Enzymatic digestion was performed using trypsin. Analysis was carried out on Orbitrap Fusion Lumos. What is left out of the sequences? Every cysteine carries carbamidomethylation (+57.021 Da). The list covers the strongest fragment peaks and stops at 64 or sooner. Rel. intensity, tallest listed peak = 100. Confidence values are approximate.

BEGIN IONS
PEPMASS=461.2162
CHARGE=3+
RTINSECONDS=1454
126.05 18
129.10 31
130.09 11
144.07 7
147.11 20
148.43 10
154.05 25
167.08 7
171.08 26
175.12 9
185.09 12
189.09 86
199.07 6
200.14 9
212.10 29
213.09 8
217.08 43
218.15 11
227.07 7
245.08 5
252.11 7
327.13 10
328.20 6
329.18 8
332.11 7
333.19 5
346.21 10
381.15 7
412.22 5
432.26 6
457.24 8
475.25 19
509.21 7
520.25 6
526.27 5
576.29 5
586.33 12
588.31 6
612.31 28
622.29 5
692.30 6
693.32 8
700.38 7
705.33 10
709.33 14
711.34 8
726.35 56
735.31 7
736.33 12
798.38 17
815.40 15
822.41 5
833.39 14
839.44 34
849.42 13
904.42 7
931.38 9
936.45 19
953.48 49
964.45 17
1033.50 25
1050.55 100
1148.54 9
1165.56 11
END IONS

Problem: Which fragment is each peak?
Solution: a2 = 189.09, y6 = 726.35, y8 = 953.48, b2 = 217.08, y7 = 839.44, y1-H2O = 129.10, internal PN = 212.10, y5 = 612.31, y9-NH3 = 1033.50, y1 = 147.11, y8-NH3 = 936.45, y4 = 475.25, y6-NH3 = 709.33, internal DP-CO = 185.09, y2 = 218.15, y10 = 1165.56, y1-NH3 = 130.09, internal PNINHE = 705.33, internal DPN = 327.13, y3 = 346.21, y2-H2O = 200.14, y10-NH3 = 1148.54, internal DP = 213.09, y3-NH3 = 329.18, y4-H2O = 457.24, internal ED-H2O = 227.07, internal NH = 252.11, b3 = 332.11, internal NHE = 381.15, internal NHEQ = 509.21, y3-H2O = 328.20, b2-H2O = 199.07, internal PNINH = 576.29, y7-NH3 = 822.41, internal ED = 245.08

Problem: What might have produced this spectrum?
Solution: SEDPNINHEQAK
Confidence: high

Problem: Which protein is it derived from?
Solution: Annexin (g.38217, A0A1B6GE72, Cuerna arida), residues 168 to 179; number of other genes with the same peptide: 1.

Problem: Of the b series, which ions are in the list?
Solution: b2 and b3.

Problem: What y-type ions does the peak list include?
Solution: y1, y2, y3, y4, y5, y6, y7, y8 and y10.